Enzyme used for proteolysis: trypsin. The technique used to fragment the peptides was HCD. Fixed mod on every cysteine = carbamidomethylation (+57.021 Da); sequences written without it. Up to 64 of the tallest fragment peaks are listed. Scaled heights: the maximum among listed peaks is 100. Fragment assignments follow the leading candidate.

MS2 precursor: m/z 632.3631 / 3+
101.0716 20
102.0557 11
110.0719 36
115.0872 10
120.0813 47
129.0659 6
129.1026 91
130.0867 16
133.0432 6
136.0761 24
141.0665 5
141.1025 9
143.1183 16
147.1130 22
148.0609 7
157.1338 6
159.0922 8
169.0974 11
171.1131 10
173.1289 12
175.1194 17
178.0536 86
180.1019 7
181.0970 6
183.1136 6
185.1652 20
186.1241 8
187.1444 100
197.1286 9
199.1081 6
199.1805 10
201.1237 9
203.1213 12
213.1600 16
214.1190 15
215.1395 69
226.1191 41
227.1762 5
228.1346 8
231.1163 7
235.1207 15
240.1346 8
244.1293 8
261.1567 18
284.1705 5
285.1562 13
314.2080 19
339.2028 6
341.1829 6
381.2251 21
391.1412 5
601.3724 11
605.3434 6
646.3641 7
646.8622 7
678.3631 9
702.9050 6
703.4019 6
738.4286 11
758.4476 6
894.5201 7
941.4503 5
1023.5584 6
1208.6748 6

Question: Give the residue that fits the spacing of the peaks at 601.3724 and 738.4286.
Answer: Between the peaks lies a gap of 137.0562, matching histidine (H), for which the residue mass is 137.0589.

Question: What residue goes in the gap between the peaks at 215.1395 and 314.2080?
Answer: It works out to 99.0685, which fits valine (V) (residue mass 99.0684).

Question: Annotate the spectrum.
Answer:
147.11 y1
261.16 y2
601.37 y6
738.43 y7
894.52 y9
1023.56 y10
1208.67 y12
678.36 y13(2+)
215.14 b2
314.21 b3
129.10 y1-18
130.09 y1-17
244.13 y2-17
646.36 y13-64(2+)
197.13 b2-18
187.14 a2
228.13 GGL internal
102.06 E immonium
110.07 H immonium
646.86 y13-64(2+) isotope

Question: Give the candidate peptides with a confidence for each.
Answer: TLVLLM(ox)GKEGVHGGLINK
Est. probability: 99%

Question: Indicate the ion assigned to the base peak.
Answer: The peak at m/z 187.1444 is the ion a2, which here means the first 2 residues (TL), charge 1+, minus CO.

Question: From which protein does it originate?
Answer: Profilin-1 (PFN1, P07737), residues 109 to 126.

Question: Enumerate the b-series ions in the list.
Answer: b2 and b3.